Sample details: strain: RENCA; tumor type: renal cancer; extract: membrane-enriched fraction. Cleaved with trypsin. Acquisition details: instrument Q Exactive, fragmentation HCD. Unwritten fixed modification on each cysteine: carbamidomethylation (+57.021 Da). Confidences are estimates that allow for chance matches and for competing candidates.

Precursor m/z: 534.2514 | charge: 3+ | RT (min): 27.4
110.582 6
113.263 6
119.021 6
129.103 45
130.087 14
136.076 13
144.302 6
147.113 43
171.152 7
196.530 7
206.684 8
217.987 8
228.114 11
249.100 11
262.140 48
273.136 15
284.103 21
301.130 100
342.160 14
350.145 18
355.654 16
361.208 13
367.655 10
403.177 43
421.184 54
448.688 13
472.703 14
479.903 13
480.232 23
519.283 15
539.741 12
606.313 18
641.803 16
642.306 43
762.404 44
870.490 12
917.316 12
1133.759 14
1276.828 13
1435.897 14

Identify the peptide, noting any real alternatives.
YHQSGHEGVSSAVDK
Confidence: confident

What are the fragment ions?
129.10 is y1-H2O, 130.09 is y1-NH3, 136.08 is immonium Y, 147.11 is y1, 262.14 is y2, 273.14 is a2, 301.13 is b2, 355.65 is b6^2, 361.21 is y3, 448.69 is b8^2, 519.28 is y5, 606.31 is y6, 641.80 is y13-H2O^2, 642.31 is y13-NH3^2, 762.40 is y8

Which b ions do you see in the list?
b2, b6 and b8.